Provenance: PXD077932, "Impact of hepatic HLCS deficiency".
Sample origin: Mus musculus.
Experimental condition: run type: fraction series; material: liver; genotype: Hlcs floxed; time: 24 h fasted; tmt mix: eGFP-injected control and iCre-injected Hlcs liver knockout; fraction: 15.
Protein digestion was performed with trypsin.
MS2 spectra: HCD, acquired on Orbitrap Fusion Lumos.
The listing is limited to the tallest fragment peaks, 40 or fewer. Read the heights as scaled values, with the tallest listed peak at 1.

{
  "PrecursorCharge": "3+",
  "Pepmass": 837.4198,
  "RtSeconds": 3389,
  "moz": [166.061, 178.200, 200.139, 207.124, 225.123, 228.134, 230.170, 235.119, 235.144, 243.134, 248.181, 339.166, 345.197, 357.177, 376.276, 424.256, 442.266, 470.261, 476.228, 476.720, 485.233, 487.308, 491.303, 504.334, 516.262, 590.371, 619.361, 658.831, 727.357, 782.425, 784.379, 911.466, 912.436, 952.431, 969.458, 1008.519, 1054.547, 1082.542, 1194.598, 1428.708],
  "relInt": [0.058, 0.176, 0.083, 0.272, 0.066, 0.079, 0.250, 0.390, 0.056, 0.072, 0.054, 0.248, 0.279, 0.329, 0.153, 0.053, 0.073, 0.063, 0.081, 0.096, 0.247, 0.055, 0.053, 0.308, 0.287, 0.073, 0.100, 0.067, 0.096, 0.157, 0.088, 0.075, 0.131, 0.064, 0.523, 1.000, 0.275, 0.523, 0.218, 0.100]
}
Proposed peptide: [TMT6plex]-NGNPNGEGLPHWPEYDQK[TMT6plex], probability 99%
PTMs: a TMT 6/10/11-plex tag on the N-terminus and a TMT 6/10/11-plex tag on K18; Elemental formula: C106[13C]8H166N28[15N]2O34; Error: -0.6 ppm; Explained intensity: 68%; Bond coverage: 10 of 17; Protein: Liver carboxylesterase 1 (Ces1, Q8VCC2); Position in protein: 504-521
What each peak is:
* 207.124 = internal PH-CO
* 230.170 = intact tag
* 235.119 = internal PH
* 357.177 = internal GEGL
* 376.276 = y1
* 487.308 = y2-NH3
* 504.334 = y2
* 619.361 = y3
* 658.831 = b11^2+
* 782.425 = y4
* 911.466 = y5
* 912.436 = b7
* 952.431 = b8-NH3
* 969.458 = b8
* 1008.519 = y6
* 1054.547 = a9
* 1082.542 = b9
* 1194.598 = y7
* 1428.708 = y9